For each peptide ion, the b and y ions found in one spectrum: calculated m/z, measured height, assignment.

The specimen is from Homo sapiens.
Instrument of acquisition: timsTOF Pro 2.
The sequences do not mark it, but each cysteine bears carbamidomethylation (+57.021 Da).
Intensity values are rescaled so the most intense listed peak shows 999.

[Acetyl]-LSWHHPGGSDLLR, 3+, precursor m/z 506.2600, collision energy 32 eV
476.254 = 475 <y9^2+>
681.339 = 999 <y12^2+>
717.389 = 180 <y7>
800.384 = 500 <b6>
814.442 = 279 <y8>
857.405 = 483 <b7>

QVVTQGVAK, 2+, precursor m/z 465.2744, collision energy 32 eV
228.134 = 906 <b2>
327.203 = 653 <b3>
374.240 = 599 <y4>
428.250 = 653 <b4>
502.298 = 559 <y5>
603.346 = 866 <y6>
613.330 = 999 <b6>
702.414 = 493 <y7>
801.483 = 559 <y8>

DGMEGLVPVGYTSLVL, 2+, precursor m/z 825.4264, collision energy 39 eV
433.139 = 411 <b4>
490.160 = 831 <b5>
603.244 = 738 <b6>
702.313 = 579 <b7>
752.419 = 999 <y7>
948.540 = 625 <y9>
1118.519 = 588 <b11>

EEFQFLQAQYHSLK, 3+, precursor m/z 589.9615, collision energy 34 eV
347.229 = 834 <y3>
406.161 = 721 <b3>
484.288 = 463 <y4>
534.219 = 433 <b4>
544.298 = 999 <y9^2+>
647.351 = 402 <y5>
681.288 = 515 <b5>
775.410 = 227 <y6>
811.386 = 350 <b13^2+>
846.447 = 752 <y7>
974.505 = 700 <y8>
1087.589 = 227 <y9>
1234.658 = 93 <y10>

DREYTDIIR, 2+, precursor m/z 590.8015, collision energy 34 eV
288.203 = 742 <y2>
401.287 = 500 <y3>
564.241 = 360 <b4>
617.362 = 536 <y5>
665.289 = 426 <b5>
780.316 = 999 <b6>
780.425 = 514 <y6>
893.400 = 367 <b7>
909.468 = 345 <y7>
1006.484 = 206 <b8>

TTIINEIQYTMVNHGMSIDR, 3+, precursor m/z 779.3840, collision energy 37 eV
316.187 = 412 <b3>
403.230 = 762 <y3>
429.271 = 546 <b4>
490.262 = 566 <y4>
543.314 = 814 <b5>
580.271 = 999 <y10^2+>
621.302 = 371 <y5>
630.795 = 793 <y11^2+>
672.356 = 340 <b6>
678.324 = 268 <y6>
712.326 = 618 <y12^2+>
776.356 = 566 <y13^2+>
815.383 = 391 <y7>
897.419 = 793 <y15^2+>
913.499 = 237 <b8>
929.426 = 639 <y8>
954.441 = 968 <y16^2+>
1010.983 = 814 <y17^2+>
1028.494 = 515 <y9>
1159.535 = 330 <y10>
1260.582 = 237 <y11>
1423.646 = 340 <y12>

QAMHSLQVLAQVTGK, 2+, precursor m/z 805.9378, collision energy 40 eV
305.182 = 540 <y3>
404.250 = 999 <y4>
603.346 = 564 <y6>
668.318 = 388 <b6>
716.430 = 646 <y7>
815.499 = 552 <y8>
1008.530 = 870 <b9>
1143.673 = 576 <y11>
1280.732 = 423 <y12>
1306.694 = 670 <b12>
1411.773 = 611 <y13>

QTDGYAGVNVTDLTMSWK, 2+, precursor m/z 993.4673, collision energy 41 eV
565.225 = 931 <b5>
636.262 = 287 <b6>
693.284 = 684 <b7>
792.352 = 465 <b8>
880.423 = 493 <y7>
981.471 = 260 <y8>
1080.539 = 999 <y9>
1194.582 = 643 <y10>
1350.672 = 547 <y12>
1584.773 = 342 <y14>

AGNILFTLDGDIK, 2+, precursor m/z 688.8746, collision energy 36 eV
243.109 = 999 <b3>
432.245 = 347 <y4>
547.272 = 820 <y5>
616.345 = 704 <b6>
660.356 = 757 <y6>
761.404 = 463 <y7>
908.472 = 526 <y8>
1021.556 = 579 <y9>
1134.641 = 210 <y10>

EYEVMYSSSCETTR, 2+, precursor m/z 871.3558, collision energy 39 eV
293.113 = 746 <b2>
377.214 = 398 <y3>
422.156 = 912 <b3>
506.257 = 290 <y4>
521.224 = 999 <b4>
652.265 = 680 <b5>
666.288 = 138 <y5>
753.320 = 282 <y6>
815.328 = 304 <b6>
840.352 = 536 <y7>
902.360 = 65 <b7>
927.384 = 376 <y8>
1090.447 = 304 <y9>
1221.487 = 463 <y10>
1320.556 = 181 <y11>
1449.599 = 181 <y12>